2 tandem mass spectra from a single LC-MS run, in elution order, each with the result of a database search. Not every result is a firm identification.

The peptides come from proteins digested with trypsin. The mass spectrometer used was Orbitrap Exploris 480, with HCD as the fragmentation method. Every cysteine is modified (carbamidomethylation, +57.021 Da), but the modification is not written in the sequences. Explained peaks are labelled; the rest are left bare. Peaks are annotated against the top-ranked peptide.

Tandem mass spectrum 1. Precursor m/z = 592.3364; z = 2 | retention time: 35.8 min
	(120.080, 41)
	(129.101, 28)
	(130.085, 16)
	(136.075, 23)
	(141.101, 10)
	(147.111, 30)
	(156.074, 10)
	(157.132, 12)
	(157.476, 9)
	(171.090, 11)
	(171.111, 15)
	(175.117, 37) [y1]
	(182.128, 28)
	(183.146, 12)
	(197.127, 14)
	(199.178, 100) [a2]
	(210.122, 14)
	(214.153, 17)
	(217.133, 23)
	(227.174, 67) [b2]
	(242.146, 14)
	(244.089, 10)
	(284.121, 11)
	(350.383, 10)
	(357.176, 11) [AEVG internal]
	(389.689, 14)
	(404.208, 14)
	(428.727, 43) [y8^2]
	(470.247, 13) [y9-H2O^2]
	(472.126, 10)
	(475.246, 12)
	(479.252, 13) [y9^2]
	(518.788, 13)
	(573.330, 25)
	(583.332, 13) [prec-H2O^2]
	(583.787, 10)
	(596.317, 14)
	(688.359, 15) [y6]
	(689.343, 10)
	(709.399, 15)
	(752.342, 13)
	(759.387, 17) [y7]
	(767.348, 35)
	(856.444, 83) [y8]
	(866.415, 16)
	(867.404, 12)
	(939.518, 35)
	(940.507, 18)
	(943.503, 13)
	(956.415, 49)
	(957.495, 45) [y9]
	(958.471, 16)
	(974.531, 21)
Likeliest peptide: LITPAEVGVER
Estimated probability: 75%
Other candidates: none

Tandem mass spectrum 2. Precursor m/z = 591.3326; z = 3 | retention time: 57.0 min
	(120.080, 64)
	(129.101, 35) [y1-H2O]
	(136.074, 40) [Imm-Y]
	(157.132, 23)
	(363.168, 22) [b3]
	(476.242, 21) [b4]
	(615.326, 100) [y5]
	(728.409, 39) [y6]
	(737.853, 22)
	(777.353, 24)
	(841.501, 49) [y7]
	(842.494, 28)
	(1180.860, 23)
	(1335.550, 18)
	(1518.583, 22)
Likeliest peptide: QYAILNDILLPELEK
Estimated probability: 90%
Other candidates: none
Modified residues: none
Intensity explained: 58%
Cleavages seen: 5 of 14